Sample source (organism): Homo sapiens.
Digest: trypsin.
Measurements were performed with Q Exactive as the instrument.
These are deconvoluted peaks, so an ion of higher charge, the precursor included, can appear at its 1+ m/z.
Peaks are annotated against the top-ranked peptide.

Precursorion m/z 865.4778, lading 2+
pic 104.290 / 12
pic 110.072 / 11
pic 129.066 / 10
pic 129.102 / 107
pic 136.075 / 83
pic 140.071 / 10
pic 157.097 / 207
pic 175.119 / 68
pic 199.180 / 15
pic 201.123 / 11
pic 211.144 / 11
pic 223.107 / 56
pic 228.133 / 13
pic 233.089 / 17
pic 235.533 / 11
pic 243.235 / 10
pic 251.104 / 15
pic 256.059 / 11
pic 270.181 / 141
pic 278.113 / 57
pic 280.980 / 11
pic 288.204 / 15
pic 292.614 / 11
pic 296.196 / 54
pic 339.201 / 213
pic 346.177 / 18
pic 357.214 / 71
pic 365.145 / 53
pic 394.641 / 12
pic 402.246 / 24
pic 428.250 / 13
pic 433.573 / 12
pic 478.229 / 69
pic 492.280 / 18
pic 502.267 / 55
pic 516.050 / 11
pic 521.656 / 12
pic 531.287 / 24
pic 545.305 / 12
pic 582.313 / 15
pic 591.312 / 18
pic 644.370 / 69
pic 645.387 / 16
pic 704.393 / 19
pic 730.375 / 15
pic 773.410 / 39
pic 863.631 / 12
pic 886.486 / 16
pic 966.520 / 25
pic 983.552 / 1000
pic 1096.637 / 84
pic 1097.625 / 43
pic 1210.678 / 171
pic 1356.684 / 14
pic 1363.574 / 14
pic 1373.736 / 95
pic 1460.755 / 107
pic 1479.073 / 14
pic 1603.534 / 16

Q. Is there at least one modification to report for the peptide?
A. Yes, the following: carbamylation on the N-terminus.

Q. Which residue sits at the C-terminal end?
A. Arginine, symbol R.

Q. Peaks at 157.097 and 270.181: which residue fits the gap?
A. Peak-to-peak difference 113.084; matches leucine or isoleucine (L/I), residue mass 113.084.

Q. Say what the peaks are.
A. 175.12: y1 | 288.20: y2 | 402.25: y3 | 531.29: y4 | 644.37: y5 | 773.41: y6 | 983.55: y8 | 492.28: y8²⁺ | 1096.64: y9 | 1210.68: y10 | 1373.74: y11 | 1460.76: y12 | 157.10: b1 | 270.18: b2 | 357.21: b3 | 966.52: y8-NH3 | 339.20: b3-H2O | 502.27: b4-H2O | 730.38: b6-NH3 | 129.10: a1 | 201.12: internal-LS | 211.14: internal-LP | 223.11: internal-SY-CO | 228.13: internal-NL | 251.10: internal-SY | 278.11: internal-YN | 365.15: internal-SYN | 478.23: internal-LSYN | 582.31: internal-PLELE | 136.08: Imm-Y

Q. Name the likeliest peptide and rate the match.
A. (+43.01)-LLSYNLPLELENLR
Probability correct: 0.85

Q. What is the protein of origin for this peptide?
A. Choline kinase alpha (CHKA, P35790), residues 277 to 290.

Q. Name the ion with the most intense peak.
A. m/z 983.552 = y8; the last 8 residues (PLELENLR), charge 1+.

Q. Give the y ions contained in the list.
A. y1, y2, y3, y4, y5, y6, y8, y9, y10, y11 and y12.

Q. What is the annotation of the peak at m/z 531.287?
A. For m/z 531.287, the assignment is y4: the last 4 residues (ENLR), charge 1+.